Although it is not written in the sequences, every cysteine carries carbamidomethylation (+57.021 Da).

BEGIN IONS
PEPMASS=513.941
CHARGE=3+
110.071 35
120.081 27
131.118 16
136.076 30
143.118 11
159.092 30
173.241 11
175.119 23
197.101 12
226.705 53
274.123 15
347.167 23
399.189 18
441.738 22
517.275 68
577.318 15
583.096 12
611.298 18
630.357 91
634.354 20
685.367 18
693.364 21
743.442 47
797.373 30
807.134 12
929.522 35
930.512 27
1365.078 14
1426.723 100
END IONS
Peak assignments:
  175.12 y1 +R
  347.17 y3 +GD
  517.28 y5 +GI
  630.36 y6 +L
  743.44 y7 +I
  929.52 y8 +W
  1426.72 y12
  274.12 b2 +IC
  611.30 b5 +ISH
  797.37 b6 +W
  399.19 b6^2
  110.07 Imm-H
  159.09 Imm-W
Peptide call: ICISHWILGIGDR
Assignment confidence: very high, 99%
Monoisotopic mass: 1538.8028 Da; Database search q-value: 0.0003; Species: Homo sapiens; Observed mass: 1538.801 Da

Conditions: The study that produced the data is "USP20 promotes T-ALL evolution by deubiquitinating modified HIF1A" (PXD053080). The sample was prepared from Homo sapiens. Experimental condition: material: cell lysate immunoprecipitate; genotype: USP20-Flag overexpression; treatment: anti-Flag (USP20-Flag) pull-down. Peptides were produced with trypsin as the protease. Acquired on Orbitrap Exploris 480. Charge deconvolution was applied to those fragments whose charge was readable.